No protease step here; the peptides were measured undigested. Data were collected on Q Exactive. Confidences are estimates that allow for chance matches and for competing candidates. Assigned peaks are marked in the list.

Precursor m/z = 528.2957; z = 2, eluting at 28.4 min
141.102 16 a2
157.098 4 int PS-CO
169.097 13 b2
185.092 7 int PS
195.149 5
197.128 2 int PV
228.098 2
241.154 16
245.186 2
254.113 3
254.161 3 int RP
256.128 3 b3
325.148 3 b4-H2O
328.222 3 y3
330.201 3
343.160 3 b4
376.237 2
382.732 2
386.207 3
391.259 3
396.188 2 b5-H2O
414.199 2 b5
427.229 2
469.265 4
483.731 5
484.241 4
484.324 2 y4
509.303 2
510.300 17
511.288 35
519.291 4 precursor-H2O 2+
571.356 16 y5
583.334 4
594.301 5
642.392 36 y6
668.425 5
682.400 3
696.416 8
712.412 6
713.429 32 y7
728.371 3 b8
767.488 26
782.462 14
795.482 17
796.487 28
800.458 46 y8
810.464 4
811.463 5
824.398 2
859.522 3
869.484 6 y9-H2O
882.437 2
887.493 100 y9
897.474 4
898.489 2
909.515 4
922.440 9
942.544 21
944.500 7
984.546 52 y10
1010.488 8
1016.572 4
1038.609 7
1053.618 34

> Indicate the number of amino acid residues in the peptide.
11 residues.

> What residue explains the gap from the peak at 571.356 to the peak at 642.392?
Gap: 71.036 | Match: alanine (A) | Residue mass: 71.037

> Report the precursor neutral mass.
First m/z − 1.00728, then × 2: 1054.577 Da.

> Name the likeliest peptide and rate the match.
APSSAASRPVL
Estimated confidence: very high
Also possible: none found

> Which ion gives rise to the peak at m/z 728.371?
m/z 728.371 is due to b8, that is, the first 8 residues (APSSAASR), charge 1+.

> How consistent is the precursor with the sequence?
The theoretical m/z is 528.2958, which gives an error of -0.2 ppm.

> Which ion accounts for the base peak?
m/z 887.493 is assigned as y9, that is, the last 9 residues (SSAASRPVL), charge 1+.

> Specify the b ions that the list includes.
b2, b3, b4, b5 and b8.